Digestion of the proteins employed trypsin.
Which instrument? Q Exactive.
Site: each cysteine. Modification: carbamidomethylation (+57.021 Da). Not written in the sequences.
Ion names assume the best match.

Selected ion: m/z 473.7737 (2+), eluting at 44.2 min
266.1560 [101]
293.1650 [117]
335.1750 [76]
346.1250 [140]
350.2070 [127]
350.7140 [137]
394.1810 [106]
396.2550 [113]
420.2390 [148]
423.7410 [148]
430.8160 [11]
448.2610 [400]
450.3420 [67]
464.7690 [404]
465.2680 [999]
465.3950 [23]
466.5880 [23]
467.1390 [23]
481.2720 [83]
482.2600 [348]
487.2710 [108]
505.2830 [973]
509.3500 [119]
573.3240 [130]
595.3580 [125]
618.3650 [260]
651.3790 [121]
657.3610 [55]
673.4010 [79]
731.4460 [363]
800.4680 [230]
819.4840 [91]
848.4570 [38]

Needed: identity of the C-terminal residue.
Lysine, K.

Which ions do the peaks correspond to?
335.1750: y_3+ | 448.2610: y_4+ | 505.2830: y_5+ | 618.3650: y_6+ | 731.4460: y_7+ | 800.4680: y_8-H2O+ | 481.2720: b_5-H2O+ | 482.2600: b_5-NH3+ | 651.3790: b_7-H2O+ | 464.7690: parent-H2O++ | 465.2680: parent-NH3++

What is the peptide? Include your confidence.
QSLLGIGMK
Match confidence: high

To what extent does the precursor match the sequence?
The error is +1.2 ppm relative to the theoretical m/z of 473.7731.